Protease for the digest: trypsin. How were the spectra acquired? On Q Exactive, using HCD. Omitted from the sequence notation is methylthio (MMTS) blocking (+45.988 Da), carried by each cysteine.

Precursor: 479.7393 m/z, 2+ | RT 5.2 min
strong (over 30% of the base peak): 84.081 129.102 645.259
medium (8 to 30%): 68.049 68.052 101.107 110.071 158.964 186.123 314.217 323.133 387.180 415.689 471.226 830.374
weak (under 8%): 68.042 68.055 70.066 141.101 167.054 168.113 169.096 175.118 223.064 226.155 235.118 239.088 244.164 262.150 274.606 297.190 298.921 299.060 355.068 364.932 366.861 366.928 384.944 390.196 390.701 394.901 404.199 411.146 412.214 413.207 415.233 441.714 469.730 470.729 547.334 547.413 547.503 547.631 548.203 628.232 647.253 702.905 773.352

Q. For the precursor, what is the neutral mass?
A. That works out to 957.464 Da: (m/z − 1.00728) × 2.

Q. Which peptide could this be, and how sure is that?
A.
- KGKPHCSR: high

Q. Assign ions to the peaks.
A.
ion	m/z
immonium P	70.066
immonium K-NH3	84.081
a1	101.107
immonium H	110.071
b2-H2O	168.113
b2-NH3	169.096
y1	175.118
b2	186.123
int(KP)	226.155
int(PH)	235.118
y2	262.150
y4²⁺	274.606
b3-NH3	297.190
b3	314.217
y5²⁺	323.133
y6²⁺	387.180
y3	411.146
y7²⁺	415.689
precursor-H2O²⁺	470.729
precursor-NH3²⁺	471.226
y4	548.203
y5-NH3	628.232
y5	645.259
y6	773.352
y7	830.374

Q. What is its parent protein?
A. Large ribosomal subunit protein eL6 (RPL6, Q02878), residues 39 to 46.

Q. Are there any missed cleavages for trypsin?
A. 1 left uncut: after K1.